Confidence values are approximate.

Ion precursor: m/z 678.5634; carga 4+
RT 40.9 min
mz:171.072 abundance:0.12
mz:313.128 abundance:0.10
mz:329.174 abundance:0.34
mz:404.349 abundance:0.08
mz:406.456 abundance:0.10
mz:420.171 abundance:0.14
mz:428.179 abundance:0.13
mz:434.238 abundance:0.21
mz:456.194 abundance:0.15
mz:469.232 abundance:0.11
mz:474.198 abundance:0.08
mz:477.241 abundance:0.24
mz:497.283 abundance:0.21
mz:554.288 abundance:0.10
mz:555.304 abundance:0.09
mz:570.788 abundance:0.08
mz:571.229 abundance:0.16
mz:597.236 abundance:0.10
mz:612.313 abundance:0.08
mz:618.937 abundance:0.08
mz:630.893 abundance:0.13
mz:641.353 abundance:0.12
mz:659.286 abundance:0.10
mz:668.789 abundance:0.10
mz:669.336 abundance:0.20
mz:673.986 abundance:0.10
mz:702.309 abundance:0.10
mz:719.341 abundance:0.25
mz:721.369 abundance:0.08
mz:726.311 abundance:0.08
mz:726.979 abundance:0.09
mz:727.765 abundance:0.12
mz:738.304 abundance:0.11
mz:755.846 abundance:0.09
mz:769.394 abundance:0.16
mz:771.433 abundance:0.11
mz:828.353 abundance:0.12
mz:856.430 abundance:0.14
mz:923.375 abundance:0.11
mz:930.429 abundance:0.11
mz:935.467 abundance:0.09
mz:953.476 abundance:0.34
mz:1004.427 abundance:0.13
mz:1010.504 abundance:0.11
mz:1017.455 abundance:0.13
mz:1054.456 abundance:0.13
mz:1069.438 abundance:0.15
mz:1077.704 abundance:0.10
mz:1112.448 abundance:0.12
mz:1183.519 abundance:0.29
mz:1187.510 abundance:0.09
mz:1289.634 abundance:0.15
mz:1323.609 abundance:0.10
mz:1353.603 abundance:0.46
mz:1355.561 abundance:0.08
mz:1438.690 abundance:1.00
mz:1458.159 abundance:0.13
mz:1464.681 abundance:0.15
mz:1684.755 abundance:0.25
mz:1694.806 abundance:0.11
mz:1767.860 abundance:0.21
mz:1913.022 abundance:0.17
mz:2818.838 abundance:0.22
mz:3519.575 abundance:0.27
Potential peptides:
  GFSGLQGP[+15.9949]P[+15.9949]GSP[+15.9949]GSP[+15.9949]GEQGPSGASGPAGPR (prob. 0.35)
  none of these (prob. 0.65)
Precursor neutral mass: 2710.224 Da
Interpreted peaks: {"y11(2+)": 477.241, "y5": 497.283, "y16(2+)": 719.341, "y9": 769.394, "y10": 856.430, "b10": 930.429, "y11-18": 935.467, "y11": 953.476, "y12": 1010.504, "b11": 1017.455, "b13": 1187.510, "y19": 1694.806}

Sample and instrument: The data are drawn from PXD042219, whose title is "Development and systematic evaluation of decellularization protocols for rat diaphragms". The biological material was derived from Rattus norvegicus. The proteins were cleaved with trypsin. Instrument for these spectra: impact II.